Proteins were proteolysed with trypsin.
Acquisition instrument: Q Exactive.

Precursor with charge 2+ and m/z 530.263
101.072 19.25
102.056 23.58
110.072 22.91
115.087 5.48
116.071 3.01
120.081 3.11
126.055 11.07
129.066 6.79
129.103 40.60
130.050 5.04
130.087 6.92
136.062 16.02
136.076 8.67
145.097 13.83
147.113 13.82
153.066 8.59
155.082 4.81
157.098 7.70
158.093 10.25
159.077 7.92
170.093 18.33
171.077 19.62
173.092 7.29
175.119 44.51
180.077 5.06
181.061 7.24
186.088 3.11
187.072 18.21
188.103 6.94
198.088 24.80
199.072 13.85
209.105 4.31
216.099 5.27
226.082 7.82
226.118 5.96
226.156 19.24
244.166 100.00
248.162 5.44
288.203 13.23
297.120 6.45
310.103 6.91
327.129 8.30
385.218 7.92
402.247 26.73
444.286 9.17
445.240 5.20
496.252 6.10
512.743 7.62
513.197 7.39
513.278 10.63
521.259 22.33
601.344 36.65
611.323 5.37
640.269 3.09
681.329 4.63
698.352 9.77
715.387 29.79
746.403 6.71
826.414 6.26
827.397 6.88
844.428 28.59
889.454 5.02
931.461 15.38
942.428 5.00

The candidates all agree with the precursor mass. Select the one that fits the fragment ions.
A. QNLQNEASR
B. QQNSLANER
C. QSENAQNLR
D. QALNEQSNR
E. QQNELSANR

C

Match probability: 0.99
Explained peaks: {"175.119": "y(1)", "288.203": "y(2)", "402.247": "y(3)", "601.344": "y(5)", "715.387": "y(6)", "844.428": "y(7)", "931.461": "y(8)", "216.099": "b(2)", "158.093": "y(1)-NH3", "385.218": "y(3)-NH3", "513.278": "y(4)-NH3", "698.352": "y(6)-NH3", "826.414": "y(7)-H2O", "827.397": "y(7)-NH3", "198.088": "b(2)-H2O", "199.072": "b(2)-NH3", "327.129": "b(3)-H2O", "513.197": "b(5)-NH3", "640.269": "b(6)-H2O", "101.072": "a(1)", "188.103": "a(2)", "521.259": "precursor-H2O++", "186.088": "int. NA", "102.056": "imm(E)"}